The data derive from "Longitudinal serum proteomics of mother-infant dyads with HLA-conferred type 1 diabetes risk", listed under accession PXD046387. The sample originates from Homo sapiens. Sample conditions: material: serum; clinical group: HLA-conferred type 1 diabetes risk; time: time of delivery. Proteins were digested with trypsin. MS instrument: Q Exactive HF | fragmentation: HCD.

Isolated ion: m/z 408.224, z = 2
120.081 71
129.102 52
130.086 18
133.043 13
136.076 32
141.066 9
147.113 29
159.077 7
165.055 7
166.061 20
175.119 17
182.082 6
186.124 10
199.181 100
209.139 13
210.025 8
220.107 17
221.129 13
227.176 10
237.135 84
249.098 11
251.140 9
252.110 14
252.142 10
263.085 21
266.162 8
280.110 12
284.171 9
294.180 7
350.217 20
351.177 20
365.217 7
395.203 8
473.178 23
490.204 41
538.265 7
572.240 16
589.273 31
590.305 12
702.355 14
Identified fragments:
* 182.082 = y1 +Y
* 490.204 = y4 +HNG
* 589.273 = y5 +V
* 702.355 = y6 +I
* 227.176 = b2 +LI
* 473.178 = y4-NH3
* 572.240 = y5-NH3
* 199.181 = a2
* 350.217 = int. IVH
* 351.177 = int. VHN
* 136.076 = Y immonium
First choice: LIVHNGY (good, 95%)
Mods: none; Formula: C38H58N10O10; Calculated monoisotopic mass: 814.4337 Da; Explained intensity: 37%; Protein: Retinol-binding protein 4 (RBP4, P02753); Protein's organism: Homo sapiens; Observed mass: 814.433 Da; Cleavage: one end was not made by the enzyme; Order taken from the database: H4-G6